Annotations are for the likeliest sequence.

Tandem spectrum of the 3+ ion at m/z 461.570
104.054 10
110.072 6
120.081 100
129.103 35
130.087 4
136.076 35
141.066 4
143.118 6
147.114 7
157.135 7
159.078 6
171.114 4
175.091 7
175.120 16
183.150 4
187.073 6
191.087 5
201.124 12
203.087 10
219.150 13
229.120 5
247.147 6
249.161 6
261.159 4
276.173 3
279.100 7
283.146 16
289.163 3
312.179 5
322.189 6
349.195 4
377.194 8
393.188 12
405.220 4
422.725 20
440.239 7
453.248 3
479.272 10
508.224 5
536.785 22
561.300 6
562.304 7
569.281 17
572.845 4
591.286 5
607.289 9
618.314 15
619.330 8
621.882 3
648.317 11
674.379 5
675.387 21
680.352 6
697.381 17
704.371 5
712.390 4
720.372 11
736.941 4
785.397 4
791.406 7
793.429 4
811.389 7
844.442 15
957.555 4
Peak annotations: [(175.120, "y1"), (312.179, "y2"), (440.239, "y3"), (569.281, "y4"), (697.381, "y5"), (349.195, "y5 2+"), (844.442, "y6"), (422.725, "y6 2+"), (479.272, "y7 2+"), (536.785, "y8 2+"), (618.314, "y9 2+"), (680.352, "y5-NH3"), (283.146, "a2"), (201.124, "internal DL-CO"), (229.120, "internal DL"), (261.159, "internal LF"), (276.173, "internal FK"), (279.100, "internal YD"), (110.072, "immonium H"), (120.081, "immonium F"), (136.076, "immonium Y")]
Shortlist:
1. FYDLFKEQHR: 99%
Elemental formula: C65H91N17O17 | Matched intensity: 53% | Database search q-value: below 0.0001 | From protein: DUF47 domain-containing protein (C3Y92_16160, A0A4P6HR40) | Residues: 12-21

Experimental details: The sample: material: cells; genotype: wild type; treatment: electron donor: methanol; dose: 20 mM; medium: sulfate basal medium with cobalt and vitamin B12; time: mid-exponential phase. The digestion used trypsin. Spectra from Orbitrap Exploris 480, fragmentation method HCD.